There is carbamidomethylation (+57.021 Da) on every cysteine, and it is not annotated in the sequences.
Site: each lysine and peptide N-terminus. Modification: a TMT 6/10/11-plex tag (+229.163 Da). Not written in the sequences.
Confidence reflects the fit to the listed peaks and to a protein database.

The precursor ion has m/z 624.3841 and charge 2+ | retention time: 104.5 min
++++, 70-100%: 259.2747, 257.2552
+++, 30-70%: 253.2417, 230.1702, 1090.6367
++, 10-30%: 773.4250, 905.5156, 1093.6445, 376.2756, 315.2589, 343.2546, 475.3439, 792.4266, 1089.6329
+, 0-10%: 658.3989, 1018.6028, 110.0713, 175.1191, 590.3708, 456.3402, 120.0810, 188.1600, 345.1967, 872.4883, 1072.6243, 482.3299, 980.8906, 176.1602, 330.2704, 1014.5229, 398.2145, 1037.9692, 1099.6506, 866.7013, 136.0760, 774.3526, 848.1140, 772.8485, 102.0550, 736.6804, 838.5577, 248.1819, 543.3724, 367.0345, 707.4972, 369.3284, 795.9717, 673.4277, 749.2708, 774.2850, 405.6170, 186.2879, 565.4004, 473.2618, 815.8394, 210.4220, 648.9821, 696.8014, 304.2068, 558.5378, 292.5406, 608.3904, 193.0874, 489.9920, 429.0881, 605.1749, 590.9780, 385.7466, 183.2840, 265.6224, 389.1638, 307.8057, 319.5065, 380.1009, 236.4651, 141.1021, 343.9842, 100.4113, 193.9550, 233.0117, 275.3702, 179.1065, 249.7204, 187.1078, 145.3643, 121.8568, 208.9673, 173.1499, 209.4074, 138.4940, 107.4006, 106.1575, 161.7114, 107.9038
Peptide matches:
1. LISDDVK: confident
Elemental formula: C50[13C]8H100N10[15N]2O17
Calculated monoisotopic mass: 1246.7538 Da
Matched intensity: 28%
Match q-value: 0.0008
Stretches of unproven order: none
Peak assignments: 230.17 is whole tag | 773.43 is b5 | 905.52 is y6 | 376.28 is y1 | 315.26 is a1 | 343.25 is b1 | 475.34 is y2 | 792.43 is y5 | 658.40 is b4 | 590.37 is y3 | 456.34 is b2 | 872.49 is b6 | 543.37 is b3

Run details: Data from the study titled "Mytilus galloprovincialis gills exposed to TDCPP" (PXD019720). Species: Mytilus galloprovincialis. Recorded for this sample: run type: fraction series; material: gills; mixed conditions: control, solvent control (acetone) and TDCPP 10 µg/L at 7 and 28 days; extract: high pH reversed-phase peptide fraction; fraction: fraction 4. The digestion used trypsin. Instrument for these spectra: LTQ Orbitrap Elite.